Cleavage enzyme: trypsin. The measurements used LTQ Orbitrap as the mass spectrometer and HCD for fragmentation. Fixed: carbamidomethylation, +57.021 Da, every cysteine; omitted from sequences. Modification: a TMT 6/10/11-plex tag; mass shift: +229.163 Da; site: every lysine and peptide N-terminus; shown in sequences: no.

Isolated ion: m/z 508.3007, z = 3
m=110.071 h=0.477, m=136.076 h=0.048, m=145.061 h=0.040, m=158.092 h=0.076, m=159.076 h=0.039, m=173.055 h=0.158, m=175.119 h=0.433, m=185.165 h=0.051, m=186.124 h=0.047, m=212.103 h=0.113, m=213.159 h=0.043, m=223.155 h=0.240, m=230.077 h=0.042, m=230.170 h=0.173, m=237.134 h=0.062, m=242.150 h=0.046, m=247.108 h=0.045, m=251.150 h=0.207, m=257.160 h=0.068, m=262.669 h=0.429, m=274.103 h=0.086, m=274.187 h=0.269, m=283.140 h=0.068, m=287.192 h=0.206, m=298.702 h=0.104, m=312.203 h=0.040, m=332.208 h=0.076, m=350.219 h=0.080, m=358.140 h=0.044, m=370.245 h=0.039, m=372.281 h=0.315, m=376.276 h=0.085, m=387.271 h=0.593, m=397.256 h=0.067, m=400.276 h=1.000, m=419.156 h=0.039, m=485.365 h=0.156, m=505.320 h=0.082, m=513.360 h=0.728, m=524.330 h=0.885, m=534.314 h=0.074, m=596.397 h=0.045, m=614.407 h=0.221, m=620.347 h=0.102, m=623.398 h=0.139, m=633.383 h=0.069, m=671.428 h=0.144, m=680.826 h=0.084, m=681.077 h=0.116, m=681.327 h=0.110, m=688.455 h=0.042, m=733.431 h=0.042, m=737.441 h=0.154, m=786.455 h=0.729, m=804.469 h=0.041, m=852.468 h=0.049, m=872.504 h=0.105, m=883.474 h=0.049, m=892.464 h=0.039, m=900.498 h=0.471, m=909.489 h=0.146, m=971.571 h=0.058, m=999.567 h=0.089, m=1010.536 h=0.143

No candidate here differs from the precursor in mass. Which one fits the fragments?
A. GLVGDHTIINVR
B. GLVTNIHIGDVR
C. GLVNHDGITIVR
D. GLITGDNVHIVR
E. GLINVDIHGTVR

GLITGDNVHIVR, labeled D. Matches (b and y ions) = 6 for A, 4 for B, 5 for C, 19 for D and 6 for E.

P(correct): 99%
Fragment matches:
  110.071 immonium H
  145.061 GD-CO internal
  158.092 y(1)-NH3
  159.076 TG internal
  173.055 GD internal
  175.119 y(1)
  185.165 IV-CO internal
  213.159 IV internal
  223.155 HI-CO internal
  230.077 DN internal
  230.170 intact tag
  237.134 VH internal
  251.150 HI internal
  257.160 y(2)-NH3
  262.669 y(4)^2
  274.103 TGD internal
  274.187 y(2)
  287.192 b(1)
  312.203 y(5)^2
  350.219 VHI internal
  370.245 y(3)-NH3
  372.281 a(2)
  387.271 y(3)
  400.276 b(2)
  485.365 a(3)
  513.360 b(3)
  524.330 y(4)
  596.397 b(4)-H2O
  614.407 b(4)
  623.398 y(5)
  671.428 b(5)
  737.441 y(6)
  786.455 b(6)
  852.468 y(7)
  872.504 a(7)
  883.474 b(7)-NH3
  892.464 y(8)-NH3
  900.498 b(7)
  909.489 y(8)
  971.571 a(8)
  999.567 b(8)
  1010.536 y(9)